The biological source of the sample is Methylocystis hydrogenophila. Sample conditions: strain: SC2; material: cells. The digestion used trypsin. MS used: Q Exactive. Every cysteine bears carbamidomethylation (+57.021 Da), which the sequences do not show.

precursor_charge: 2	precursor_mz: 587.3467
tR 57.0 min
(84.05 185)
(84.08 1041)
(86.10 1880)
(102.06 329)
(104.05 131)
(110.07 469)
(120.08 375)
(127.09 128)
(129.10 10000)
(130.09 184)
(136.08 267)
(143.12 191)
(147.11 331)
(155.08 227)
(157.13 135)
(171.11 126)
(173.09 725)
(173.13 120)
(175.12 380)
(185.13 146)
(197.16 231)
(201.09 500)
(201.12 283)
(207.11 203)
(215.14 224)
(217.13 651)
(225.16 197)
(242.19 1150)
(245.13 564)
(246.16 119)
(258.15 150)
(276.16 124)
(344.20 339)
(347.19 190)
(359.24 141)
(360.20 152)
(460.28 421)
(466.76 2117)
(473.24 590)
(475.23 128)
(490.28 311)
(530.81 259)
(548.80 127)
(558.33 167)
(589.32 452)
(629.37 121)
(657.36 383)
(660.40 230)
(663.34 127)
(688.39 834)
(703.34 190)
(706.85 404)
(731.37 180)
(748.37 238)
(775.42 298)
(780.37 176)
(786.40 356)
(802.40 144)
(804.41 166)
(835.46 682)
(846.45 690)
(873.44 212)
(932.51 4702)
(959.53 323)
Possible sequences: {"LKPFVELAEK": "confident, 99%"}
Mods: none
Chemical formula: C56H92N12O15
Matched intensity: 72%
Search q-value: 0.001
Measured neutral mass: 1172.679 Da
Stretches of unproven order: none
Fragment annotation:
84.05  immonium E-H2O
84.08  immonium K-NH3
86.10  immonium L/I
102.06  immonium E
120.08  immonium F
129.10  y1-H2O
130.09  y1-NH3
147.11  y1
225.16  b2-NH3
242.19  b2
258.15  y2-H2O
276.16  y2
344.20  int. PFV
347.19  y3
460.28  y4
466.76  y8 2+
473.24  int. PFVE
530.81  y9 2+
589.32  y5
657.36  int. PFVELA
688.39  y6
835.46  y7
932.51  y8